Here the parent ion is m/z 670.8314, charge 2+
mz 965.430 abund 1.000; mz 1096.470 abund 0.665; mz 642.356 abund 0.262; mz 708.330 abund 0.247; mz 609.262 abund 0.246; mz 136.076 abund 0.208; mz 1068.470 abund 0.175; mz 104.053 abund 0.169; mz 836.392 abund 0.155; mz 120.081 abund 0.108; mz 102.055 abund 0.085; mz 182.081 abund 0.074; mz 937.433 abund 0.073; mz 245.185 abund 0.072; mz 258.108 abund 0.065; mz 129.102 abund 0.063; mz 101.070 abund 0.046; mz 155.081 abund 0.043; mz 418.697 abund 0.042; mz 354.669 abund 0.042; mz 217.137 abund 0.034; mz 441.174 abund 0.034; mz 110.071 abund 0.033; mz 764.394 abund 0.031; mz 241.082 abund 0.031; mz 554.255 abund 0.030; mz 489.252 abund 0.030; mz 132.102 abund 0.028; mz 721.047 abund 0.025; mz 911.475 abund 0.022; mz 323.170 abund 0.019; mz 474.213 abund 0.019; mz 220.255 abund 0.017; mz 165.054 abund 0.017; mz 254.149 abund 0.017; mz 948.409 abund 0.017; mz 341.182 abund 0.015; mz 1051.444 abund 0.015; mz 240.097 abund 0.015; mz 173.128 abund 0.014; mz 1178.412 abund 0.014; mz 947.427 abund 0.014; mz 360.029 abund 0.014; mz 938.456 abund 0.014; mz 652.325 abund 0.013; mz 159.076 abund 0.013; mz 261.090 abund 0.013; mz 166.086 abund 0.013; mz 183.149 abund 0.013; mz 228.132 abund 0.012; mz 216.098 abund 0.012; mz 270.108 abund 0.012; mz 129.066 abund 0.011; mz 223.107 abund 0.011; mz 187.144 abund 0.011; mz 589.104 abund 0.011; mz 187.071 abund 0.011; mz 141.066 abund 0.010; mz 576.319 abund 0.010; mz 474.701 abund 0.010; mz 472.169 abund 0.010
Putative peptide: RYSSDVQEMIL [99%]
Error: +3.0 ppm | Intensity explained: 75% | Cleavages seen: 6 of 10 | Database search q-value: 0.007 | From protein: Stalled ribosome sensor GCN1 (GCN1, Q92616) | Position in protein: 2504-2514 | Taxon: Homo sapiens | Observed mass: 1339.648 Da | Residues whose order the peaks leave open: R1-D5
Ions assigned:
ion	m/z
y1 +L	132.10
y2 +I	245.19
b5	609.26
b6 +V	708.33
b6(2+)	354.67
b7 +Q	836.39
b7(2+)	418.70
b8 +E	965.43
b9 +M	1096.47
b8-18	947.43
b8-17	948.41
b8-18(2+)	474.21
b8-17(2+)	474.70
a8	937.43
a9	1068.47
internal VQ	228.13
internal QE-18	240.10
internal QE	258.11
internal EM	261.09
Imm-Q	101.07
Imm-E	102.06
Imm-M	104.05
Imm-Y	136.08

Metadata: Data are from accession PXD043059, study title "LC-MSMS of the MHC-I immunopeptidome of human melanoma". Sample source (organism): Homo sapiens. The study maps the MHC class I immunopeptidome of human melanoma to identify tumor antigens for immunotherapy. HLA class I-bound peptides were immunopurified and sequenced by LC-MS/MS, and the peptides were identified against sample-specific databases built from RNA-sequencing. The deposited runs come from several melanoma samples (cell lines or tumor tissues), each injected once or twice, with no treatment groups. The sample: extract: MHC class I immunoprecipitated peptides. Prep note: protease digestion skipped. The spectra were recorded on orbitrap.